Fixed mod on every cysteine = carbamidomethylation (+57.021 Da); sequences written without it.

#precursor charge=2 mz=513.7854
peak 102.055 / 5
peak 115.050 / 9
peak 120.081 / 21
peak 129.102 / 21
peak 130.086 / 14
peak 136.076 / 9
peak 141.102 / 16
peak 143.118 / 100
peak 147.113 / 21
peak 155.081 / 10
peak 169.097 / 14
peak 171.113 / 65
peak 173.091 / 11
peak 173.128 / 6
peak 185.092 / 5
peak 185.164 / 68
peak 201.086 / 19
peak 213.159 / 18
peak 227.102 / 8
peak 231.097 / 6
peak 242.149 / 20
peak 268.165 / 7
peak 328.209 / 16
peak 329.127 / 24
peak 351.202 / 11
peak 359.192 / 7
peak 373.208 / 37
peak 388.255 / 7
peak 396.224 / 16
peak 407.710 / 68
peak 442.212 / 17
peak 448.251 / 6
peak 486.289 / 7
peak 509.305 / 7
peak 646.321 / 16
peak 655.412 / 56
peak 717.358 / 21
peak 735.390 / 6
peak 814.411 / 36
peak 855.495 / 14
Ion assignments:
  147.113 y1 +K
  373.208 y3 +PE
  486.289 y4 +L
  646.321 y5 +C
  717.358 y6 +A
  814.411 y7 +P
  407.710 y7^2
  213.159 b2 +VL
  129.102 y1-H2O
  130.086 y1-NH3
  185.164 a2
  329.127 internal PAC
  442.212 internal LPAC
  102.055 immonium E
Best hit: VLPACLPEK
Reliability: very strong, 99%
Modifications: only the fixed ones
Chemical formula: C46H79N11O13S
Precursor mass error: -1.7 ppm
Intensity explained: 44%
Bond coverage: 6 of 8
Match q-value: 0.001

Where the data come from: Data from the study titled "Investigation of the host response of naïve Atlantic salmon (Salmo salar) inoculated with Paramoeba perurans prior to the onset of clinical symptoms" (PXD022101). The sample comes from Salmo salar. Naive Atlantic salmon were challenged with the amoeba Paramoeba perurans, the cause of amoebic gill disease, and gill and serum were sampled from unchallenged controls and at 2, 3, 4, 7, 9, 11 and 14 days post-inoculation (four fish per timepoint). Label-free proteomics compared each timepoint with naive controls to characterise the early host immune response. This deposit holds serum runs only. The sample: material: blood serum. Protein digestion was performed with trypsin. Fragmentation was carried out by HCD, with Q Exactive as the instrument.